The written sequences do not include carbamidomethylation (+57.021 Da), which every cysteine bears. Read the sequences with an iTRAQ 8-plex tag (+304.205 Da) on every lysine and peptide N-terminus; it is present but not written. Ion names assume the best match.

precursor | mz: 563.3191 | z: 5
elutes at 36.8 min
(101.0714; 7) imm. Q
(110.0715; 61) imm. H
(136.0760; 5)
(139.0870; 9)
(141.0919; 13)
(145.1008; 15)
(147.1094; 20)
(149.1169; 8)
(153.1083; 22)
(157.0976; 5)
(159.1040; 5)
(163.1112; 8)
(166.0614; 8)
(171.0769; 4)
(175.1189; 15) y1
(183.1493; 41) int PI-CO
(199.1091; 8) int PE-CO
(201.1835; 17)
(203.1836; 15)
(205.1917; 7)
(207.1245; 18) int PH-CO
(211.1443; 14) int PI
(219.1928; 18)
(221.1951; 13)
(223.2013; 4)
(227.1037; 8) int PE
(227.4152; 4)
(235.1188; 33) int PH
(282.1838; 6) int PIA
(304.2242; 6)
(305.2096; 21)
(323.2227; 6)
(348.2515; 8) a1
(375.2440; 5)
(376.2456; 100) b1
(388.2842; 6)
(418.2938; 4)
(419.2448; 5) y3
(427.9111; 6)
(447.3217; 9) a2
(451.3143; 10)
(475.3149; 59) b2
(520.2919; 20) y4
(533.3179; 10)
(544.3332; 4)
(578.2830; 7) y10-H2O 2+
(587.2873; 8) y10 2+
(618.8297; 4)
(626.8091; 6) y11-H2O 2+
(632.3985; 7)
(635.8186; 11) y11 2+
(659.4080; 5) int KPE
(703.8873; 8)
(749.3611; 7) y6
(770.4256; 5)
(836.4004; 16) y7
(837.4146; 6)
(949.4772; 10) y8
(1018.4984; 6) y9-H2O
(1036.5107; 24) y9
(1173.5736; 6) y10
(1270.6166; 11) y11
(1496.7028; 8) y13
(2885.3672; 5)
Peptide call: AVPIAQKPEPHSLSNDTLMR [0.99]
Molecular formula: C109[13C]14H206N34[15N]2O36S; Calculated monoisotopic mass: 2811.5527 Da; Mass error: +2.3 ppm; Share of listed intensity explained: 63%; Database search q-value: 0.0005; Protein match: Diablo IAP-binding mitochondrial protein (DIABLO, A0A452EY92); Position in protein: 54-73; Precursor neutral mass: 2811.559 Da; Termini: one end was not made by the enzyme

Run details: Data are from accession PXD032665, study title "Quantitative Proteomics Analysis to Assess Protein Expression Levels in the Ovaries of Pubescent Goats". Sample origin: Capra hircus. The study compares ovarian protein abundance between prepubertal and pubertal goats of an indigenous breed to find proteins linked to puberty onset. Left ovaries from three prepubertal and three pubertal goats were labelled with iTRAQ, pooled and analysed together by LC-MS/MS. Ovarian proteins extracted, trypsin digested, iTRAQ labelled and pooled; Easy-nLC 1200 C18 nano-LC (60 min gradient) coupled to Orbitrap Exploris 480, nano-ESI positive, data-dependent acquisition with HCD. Conditions of this sample: strain: Anhui white goat; material: ovary; itraq mix: prepubertal and pubertal ovaries. The protease here was trypsin.